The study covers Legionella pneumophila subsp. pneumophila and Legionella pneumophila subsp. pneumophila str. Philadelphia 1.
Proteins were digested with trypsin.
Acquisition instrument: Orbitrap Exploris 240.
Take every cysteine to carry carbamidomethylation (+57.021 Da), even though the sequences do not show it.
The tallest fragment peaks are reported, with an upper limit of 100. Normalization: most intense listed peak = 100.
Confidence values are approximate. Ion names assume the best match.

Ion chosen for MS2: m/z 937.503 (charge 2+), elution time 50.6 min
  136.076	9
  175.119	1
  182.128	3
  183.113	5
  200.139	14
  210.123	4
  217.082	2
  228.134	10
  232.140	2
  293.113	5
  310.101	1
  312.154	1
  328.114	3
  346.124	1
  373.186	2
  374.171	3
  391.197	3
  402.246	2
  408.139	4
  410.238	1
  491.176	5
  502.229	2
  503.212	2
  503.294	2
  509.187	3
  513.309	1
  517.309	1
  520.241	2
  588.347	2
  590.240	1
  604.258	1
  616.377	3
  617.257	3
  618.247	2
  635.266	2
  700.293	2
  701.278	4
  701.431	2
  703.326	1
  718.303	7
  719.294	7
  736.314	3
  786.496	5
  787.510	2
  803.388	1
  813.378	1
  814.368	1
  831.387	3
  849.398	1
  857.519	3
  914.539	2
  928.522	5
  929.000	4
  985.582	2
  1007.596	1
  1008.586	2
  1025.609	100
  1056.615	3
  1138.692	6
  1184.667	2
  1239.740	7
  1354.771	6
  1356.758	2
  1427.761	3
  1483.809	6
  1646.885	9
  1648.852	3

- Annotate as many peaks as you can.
  m/z 175.119: y1 +R
m/z 232.140: y2 +G
m/z 402.246: y4 +GI
m/z 503.294: y5 +T
m/z 616.377: y6 +I
m/z 857.519: y9 +AGI
m/z 1025.609: y11 +PA
m/z 513.309: y11 2+
m/z 1138.692: y12 +I
m/z 1239.740: y13 +T
m/z 1354.771: y14 +D
m/z 1483.809: y15 +E
m/z 1646.885: y16 +Y
m/z 228.134: b2 +QV
m/z 391.197: b3 +Y
m/z 520.241: b4 +E
m/z 635.266: b5 +D
m/z 736.314: b6 +T
m/z 849.398: b7 +I
m/z 1007.596: y11-H2O
m/z 1008.586: y11-NH3
m/z 210.123: b2-H2O
m/z 373.186: b3-H2O
m/z 374.171: b3-NH3
m/z 502.229: b4-H2O
m/z 503.212: b4-NH3
m/z 617.257: b5-H2O
m/z 718.303: b6-H2O
m/z 719.294: b6-NH3
m/z 831.387: b7-H2O
m/z 200.139: a2
m/z 217.082: internal DT
m/z 293.113: internal YE
m/z 328.114: internal EDT-H2O
m/z 346.124: internal EDT
m/z 408.139: internal YED
m/z 410.238: internal PAAGI
m/z 509.187: internal YEDT
m/z 136.076: Imm-Y

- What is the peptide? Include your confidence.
  1. QVYEDTIPAAGIITGIGR - 0.99

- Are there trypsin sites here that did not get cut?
  Missed sites: 0.